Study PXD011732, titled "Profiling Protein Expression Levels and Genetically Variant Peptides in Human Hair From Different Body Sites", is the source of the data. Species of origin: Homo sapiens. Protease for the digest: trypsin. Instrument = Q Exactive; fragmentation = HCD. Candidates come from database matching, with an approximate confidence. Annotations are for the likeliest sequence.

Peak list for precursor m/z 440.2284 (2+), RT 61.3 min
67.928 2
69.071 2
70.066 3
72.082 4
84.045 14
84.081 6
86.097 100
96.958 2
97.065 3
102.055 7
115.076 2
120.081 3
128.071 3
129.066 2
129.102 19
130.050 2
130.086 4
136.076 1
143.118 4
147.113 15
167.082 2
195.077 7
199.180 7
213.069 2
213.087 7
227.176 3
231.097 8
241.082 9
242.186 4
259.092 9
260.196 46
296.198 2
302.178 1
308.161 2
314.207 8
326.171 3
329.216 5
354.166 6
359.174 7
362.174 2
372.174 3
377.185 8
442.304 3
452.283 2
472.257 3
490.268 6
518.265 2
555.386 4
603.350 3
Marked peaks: 84.045 imm E-H2O, 84.081 imm K-NH3, 86.097 imm L/I, 102.055 a1, 129.102 y1-H2O, 130.086 y1-NH3, 147.113 y1, 213.087 b2-H2O, 231.097 b2, 242.186 y2-H2O, 260.196 y2, 326.171 b3-H2O, 518.265 y4-H2O
Match: ETIEM[Oxidation]LK - 35% / EEIM[Oxidation]TLK - 15% / EELM[Oxidation]TIK - 15%
Measured neutral mass: 878.442 Da